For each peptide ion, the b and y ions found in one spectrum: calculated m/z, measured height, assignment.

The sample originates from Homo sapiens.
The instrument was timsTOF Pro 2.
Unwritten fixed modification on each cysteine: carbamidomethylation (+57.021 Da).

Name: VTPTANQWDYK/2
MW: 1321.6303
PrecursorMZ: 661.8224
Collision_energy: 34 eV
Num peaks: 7
425.203 80 y3
611.282 56 y4
853.384 75 y6
924.421 80 y7
1025.469 100 y8
1122.521 41 y9
1223.569 69 y10

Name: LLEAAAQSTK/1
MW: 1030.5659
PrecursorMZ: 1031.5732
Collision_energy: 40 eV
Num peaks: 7
356.218 48 b3
463.251 100 y4
534.288 64 y5
569.329 88 b6
605.325 77 y6
697.388 45 b7
784.420 73 b8

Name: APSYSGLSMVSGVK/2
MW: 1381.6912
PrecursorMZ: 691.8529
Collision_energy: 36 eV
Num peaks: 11
390.235 62 y4
506.225 68 b5
620.344 97 y6
676.330 44 b7
707.376 77 y7
820.460 42 y8
877.481 72 y9
964.513 100 y10
1127.577 25 y11
1214.609 60 y12
1236.593 21 b13

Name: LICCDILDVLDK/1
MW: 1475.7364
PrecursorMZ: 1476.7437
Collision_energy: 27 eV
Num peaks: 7
474.292 100 y4
589.319 35 y5
662.264 59 b5
702.403 16 y6
775.348 25 b6
1003.459 38 b8
1102.527 64 b9

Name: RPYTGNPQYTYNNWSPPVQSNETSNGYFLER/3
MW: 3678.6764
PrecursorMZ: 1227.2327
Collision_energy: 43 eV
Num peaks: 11
543.764 7 y9^2
727.377 94 y5
772.852 78 y13^2
785.358 98 b13^2
919.439 92 y16^2
985.474 67 y8
1132.530 50 b19^2
1176.046 55 b20^2
1178.559 50 b10
1348.112 100 b23^2
1447.654 67 y24^2

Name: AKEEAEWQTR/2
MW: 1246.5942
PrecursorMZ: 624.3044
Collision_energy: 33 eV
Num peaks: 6
529.262 57 b5
590.305 100 y4
719.347 51 y5
790.384 65 y6
919.427 35 y7
1048.469 97 y8

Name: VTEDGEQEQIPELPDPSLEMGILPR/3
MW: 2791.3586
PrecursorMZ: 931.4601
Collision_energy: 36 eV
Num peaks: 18
272.172 36 y2
385.256 61 y3
556.810 34 y10^2
662.850 49 y12^2
686.402 28 y6
719.392 34 y13^2
759.316 40 b7
815.444 37 y7
832.440 100 y15^2
888.982 57 y16^2
928.528 15 y8
1015.560 9 y9
1016.417 29 b9
1112.613 33 y10
1129.501 49 b10
1227.640 39 y11
1324.693 72 y12
1468.680 17 b13

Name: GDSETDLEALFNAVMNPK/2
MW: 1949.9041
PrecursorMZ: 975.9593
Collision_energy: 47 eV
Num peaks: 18
358.208 100 y3
489.249 28 y4
490.178 60 b5
588.317 57 y5
605.205 62 b6
659.354 39 y6
718.289 62 b7
773.397 43 y7
847.332 82 b8
918.369 71 b9
920.466 47 y8
1031.453 70 b10
1033.550 65 y9
1104.587 65 y10
1233.630 74 y11
1346.714 30 y12
1461.741 26 y13
1562.788 57 y14

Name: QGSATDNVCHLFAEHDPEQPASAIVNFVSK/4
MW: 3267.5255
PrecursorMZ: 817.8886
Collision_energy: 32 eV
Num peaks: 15
445.204 66 b5
482.777 62 y9^2
535.720 100 b10^2
566.822 68 y11^2
592.262 57 b11^2
594.325 41 y5
693.393 30 y6
806.477 57 y7
877.514 51 y8
964.546 47 y9
1035.583 55 y10
1043.516 30 y19^2
1068.956 36 b19^2
1132.636 41 y11
1153.001 58 b21^2

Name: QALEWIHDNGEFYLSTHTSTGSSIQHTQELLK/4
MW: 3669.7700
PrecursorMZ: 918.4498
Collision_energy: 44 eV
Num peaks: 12
502.324 52 y4
628.309 38 b5
731.430 47 y6
764.902 100 y14^2
815.426 52 y15^2
868.489 62 y7
883.955 84 y16^2
977.995 87 y18^2
1071.998 30 b18^2
1109.631 59 y9
1282.635 39 y23^2
1339.656 41 y24^2

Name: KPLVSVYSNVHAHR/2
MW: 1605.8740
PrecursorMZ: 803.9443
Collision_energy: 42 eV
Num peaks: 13
339.239 94 b3
383.215 76 y3
438.307 100 b4
520.274 61 y4
525.340 71 b5
619.342 66 y5
787.471 41 b7
820.417 79 y7
983.481 55 y8
1082.549 48 y9
1087.615 38 b10
1169.581 36 y10
1381.734 47 y12